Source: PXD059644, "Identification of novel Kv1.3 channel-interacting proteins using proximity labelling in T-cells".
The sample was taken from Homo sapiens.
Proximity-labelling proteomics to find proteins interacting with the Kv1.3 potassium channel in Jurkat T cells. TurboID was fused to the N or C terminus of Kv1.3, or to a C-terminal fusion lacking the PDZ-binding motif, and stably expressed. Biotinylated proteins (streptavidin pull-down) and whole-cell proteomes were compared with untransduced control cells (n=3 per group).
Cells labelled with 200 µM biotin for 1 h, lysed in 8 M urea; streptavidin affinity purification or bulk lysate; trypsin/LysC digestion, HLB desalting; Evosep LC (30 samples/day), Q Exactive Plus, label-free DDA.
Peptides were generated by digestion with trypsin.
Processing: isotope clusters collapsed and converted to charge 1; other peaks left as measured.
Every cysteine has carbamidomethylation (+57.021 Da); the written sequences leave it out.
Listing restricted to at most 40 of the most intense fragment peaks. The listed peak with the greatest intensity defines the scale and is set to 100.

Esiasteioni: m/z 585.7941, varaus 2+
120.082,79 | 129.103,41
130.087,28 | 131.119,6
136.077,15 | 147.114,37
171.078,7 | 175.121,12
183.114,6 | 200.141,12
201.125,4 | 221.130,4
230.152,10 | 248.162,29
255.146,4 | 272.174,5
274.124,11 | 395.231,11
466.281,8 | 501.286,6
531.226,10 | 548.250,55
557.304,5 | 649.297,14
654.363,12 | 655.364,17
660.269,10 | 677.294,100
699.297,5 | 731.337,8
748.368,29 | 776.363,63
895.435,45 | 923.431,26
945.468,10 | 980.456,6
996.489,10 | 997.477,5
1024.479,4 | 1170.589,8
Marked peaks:
m/z 677.294: b5
m/z 120.082: Imm-F
m/z 776.363: b6
m/z 548.250: b4
m/z 895.435: a7
m/z 129.103: y1-18
m/z 147.114: y1
m/z 248.162: y2
m/z 748.368: a6
m/z 130.087: y1-17
m/z 923.431: b7
m/z 649.297: a5
m/z 395.231: y3
m/z 230.152: y2-18
m/z 660.269: b5-17
m/z 996.489: a8
m/z 531.226: b4-17
m/z 1170.589: parent
m/z 1024.479: b8
Best hit: REFDEVFTK, probability 0.99
Monoisotopic mass: 1169.5717 Da
Error: +1.7 ppm
Intensity explained: 79%
Backbone bonds with an ion: 5 of 8
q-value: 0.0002
Protein match: Coiled-coil domain-containing protein 117 (CCDC117, Q8IWD4)
Location: 187-195
Measured neutral mass: 1169.574 Da